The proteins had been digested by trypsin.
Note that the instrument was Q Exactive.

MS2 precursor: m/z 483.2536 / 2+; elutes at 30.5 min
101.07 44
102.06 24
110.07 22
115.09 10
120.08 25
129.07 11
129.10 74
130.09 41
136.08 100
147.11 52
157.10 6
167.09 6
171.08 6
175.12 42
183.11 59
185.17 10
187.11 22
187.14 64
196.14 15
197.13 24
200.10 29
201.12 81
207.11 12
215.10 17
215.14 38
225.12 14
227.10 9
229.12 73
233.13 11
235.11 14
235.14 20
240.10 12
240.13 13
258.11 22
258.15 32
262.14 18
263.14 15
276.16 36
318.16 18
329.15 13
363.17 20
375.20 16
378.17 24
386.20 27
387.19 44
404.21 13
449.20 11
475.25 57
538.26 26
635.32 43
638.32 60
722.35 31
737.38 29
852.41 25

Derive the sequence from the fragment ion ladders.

The precursor m/z of 483.2536 at charge 2+ translates to a neutral mass of 964.493 Da.

y series, read from the C-terminus, beginning at water plus a proton (19.018):
y1 147.11: +128.09 = K
y2 276.16: +129.05 = E
y3 404.21: +128.05 = Q
y4 475.25: +71.04 = A
y5 638.32: +163.07 = Y
y6 737.38: +99.06 = V
y7 852.41: +115.03 = D
Going from the last y ion to the whole peptide (MH+): 113.09 = L/I

We match the spectrum to LDVYAQEK, calculated mass 964.487 Da. The masses do not tell L from I, so that choice is not read from the ladders.

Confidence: confident
What each peak is: y1 +K (147.11) | y2 +E (276.16) | y3 +Q (404.21) | y4 +A (475.25) | y5 +Y (638.32) | y6 +V (737.38) | y7 +D (852.41) | b2 +LD (229.12) | y1-18 (129.10) | y1-17 (130.09) | y2-18 (258.15) | y3-18 (386.20) | y3-17 (387.19) | a2 (201.12) | internal-DV-28 (187.11) | internal-AQ (200.10) | internal-YA-28 (207.11) | internal-DV (215.10) | internal-YA (235.11) | internal-VY-28 (235.14) | internal-QE-18 (240.10) | internal-QE (258.11) | internal-VY (263.14) | internal-AQE (329.15) | internal-YAQ (363.17) | internal-DVY (378.17) | internal-DVYA (449.20) | immonium Q (101.07) | immonium E (102.06) | immonium Y (136.08)